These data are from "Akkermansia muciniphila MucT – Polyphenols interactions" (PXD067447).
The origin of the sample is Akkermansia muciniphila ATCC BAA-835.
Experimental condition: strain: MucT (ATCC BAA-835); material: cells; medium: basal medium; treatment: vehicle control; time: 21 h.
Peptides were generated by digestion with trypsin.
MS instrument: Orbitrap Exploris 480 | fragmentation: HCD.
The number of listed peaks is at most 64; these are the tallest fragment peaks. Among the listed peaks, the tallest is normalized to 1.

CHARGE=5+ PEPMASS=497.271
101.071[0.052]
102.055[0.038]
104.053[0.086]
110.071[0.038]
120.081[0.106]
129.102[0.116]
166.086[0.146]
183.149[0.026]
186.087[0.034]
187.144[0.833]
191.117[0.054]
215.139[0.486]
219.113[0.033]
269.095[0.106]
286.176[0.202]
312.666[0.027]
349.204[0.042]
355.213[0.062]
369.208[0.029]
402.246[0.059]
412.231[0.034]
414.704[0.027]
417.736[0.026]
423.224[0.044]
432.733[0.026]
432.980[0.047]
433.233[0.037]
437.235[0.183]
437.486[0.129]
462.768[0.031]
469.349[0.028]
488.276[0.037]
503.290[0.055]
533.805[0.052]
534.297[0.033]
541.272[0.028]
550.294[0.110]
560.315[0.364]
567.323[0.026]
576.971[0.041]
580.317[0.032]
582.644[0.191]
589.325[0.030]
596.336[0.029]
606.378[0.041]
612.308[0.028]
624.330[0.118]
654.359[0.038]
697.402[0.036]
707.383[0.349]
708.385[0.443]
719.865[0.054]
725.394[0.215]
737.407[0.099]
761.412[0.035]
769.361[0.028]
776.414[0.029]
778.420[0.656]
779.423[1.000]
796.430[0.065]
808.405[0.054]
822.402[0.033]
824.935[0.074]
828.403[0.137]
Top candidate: MNKLHIPPLDEQAAKAALEHQK, probability 0.99
Matched intensity: 35%
Cleavages seen: 13 of 21
From protein: Nicotinate-nucleotide--dimethylbenzimidazole phosphoribosyltransferase (cobT, B2UM55)
Position in protein: 1-22
Protein's organism: Akkermansia muciniphila
Observed mass: 2481.319 Da
Assignments: {"101.071": "imm Q", "102.055": "imm E", "104.053": "imm M", "110.071": "imm H", "129.102": "y1-H2O", "312.666": "b5²⁺", "369.208": "b6²⁺", "412.231": "y3", "417.736": "b7²⁺", "423.224": "int. PPLD", "462.768": "y8²⁺", "533.805": "y10²⁺", "541.272": "y4", "550.294": "y15³⁺", "580.317": "b10²⁺", "582.644": "y16³⁺", "589.325": "y11-NH3²⁺", "596.336": "a5", "624.330": "b5", "654.359": "y5", "707.383": "y6-H2O", "719.865": "y13²⁺", "725.394": "y6", "737.407": "b6", "776.414": "y14²⁺", "778.420": "y7-H2O", "796.430": "y7", "824.935": "y15²⁺"}
Looks chimeric with: TLAFGTGGLR [z=2] - b2 215.139, b3 286.176, y4 402.246, y5 503.290, y6 560.315